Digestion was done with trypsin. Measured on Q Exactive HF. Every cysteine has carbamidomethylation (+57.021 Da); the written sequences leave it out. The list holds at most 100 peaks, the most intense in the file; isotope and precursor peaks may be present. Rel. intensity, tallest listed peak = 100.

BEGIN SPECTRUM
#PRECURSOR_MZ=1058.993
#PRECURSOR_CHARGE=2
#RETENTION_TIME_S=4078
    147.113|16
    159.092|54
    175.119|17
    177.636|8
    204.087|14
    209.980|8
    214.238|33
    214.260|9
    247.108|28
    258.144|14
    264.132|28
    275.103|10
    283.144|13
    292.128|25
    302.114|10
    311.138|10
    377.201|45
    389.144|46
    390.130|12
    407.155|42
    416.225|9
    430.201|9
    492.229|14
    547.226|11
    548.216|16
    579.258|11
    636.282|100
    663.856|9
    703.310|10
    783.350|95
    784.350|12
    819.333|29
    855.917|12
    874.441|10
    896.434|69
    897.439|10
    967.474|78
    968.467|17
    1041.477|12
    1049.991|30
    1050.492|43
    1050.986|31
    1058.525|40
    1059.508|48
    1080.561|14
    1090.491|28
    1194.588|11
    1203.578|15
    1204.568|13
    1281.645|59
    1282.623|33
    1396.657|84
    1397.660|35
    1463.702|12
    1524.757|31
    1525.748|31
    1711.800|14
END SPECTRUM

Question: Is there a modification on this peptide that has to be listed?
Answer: Negative.

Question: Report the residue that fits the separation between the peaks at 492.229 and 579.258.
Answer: The spacing of 87.029 matches serine (S), whose residue mass is 87.032.

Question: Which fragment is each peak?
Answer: 147.11: y1, 377.20: y3, 492.23: y4, 579.26: y5, 636.28: y6, 783.35: y7, 896.43: y8, 967.47: y9, 1080.56: y10, 1194.59: y11, 1281.65: y12, 1396.66: y13, 1524.76: y14, 855.92: y15++, 292.13: b2, 407.16: b3, 258.14: y2-H2O, 275.10: b2-NH3, 389.14: b3-H2O, 390.13: b3-NH3, 703.31: b5-H2O, 819.33: b6-NH3, 1463.70: b12-H2O, 264.13: a2, 1049.99: precursor-H2O++, 1050.49: precursor-NH3++, 302.11: int. DW, 159.09: immonium W, 784.35: y7 M+1, 897.44: y8 M+1, 1050.99: precursor-NH3++ M+1, 1397.66: y13 M+1, 1525.75: y14 M+1

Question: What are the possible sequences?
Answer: {"QYDWKDSNLALFGSDTEK": "99%"}

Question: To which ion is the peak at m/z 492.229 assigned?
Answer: That peak, m/z 492.229, is y4: the last 4 residues (DTEK), charge 1+.

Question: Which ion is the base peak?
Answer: Ion y6 is the peak at m/z 636.282: the last 6 residues (GSDTEK), charge 1+.

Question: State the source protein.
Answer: Actin-modulator (DPMN_121119, A0A9D4GPX7), residues 8 to 25 (not unique: other genes encoding it, 3).

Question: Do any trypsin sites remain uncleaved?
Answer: No cut occurred after K5, so the count is 1.